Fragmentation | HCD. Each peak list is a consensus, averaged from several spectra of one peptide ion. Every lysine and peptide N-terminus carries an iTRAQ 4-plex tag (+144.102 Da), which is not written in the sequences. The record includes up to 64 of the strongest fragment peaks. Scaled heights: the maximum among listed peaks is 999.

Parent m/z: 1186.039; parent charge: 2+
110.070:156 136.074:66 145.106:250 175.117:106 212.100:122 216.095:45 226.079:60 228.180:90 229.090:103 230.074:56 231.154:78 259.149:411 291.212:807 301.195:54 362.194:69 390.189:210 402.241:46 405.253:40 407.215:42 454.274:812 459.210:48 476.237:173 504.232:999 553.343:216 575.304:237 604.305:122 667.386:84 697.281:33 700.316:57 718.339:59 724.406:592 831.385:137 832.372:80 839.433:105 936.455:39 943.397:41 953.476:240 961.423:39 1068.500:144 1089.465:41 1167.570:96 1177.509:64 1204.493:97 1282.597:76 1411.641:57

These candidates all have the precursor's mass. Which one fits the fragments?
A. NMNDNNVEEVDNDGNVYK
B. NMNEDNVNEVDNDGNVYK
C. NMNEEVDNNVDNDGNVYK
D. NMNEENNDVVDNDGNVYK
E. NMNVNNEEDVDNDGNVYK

E, i.e. NMNVNNEEDVDNDGNVYK.

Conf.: secure
Labelled peaks:
m/z 136.074: immonium Y
m/z 145.106: cleaved tag
m/z 229.090: internal-NN
m/z 230.074: internal-DN
m/z 231.154: a1
m/z 259.149: b1
m/z 291.212: y1
m/z 362.194: a2
m/z 390.189: b2
m/z 454.274: y2
m/z 476.237: a3
m/z 504.232: b3
m/z 553.343: y3
m/z 667.386: y4
m/z 700.316: b5-17
m/z 724.406: y5
m/z 831.385: b6
m/z 839.433: y6
m/z 936.455: y7-17
m/z 943.397: b7-17
m/z 953.476: y7
m/z 1068.500: y8
m/z 1089.465: b8
m/z 1167.570: y9
m/z 1177.509: precursor-17^2+
m/z 1204.493: b9
m/z 1282.597: y10
m/z 1411.641: y11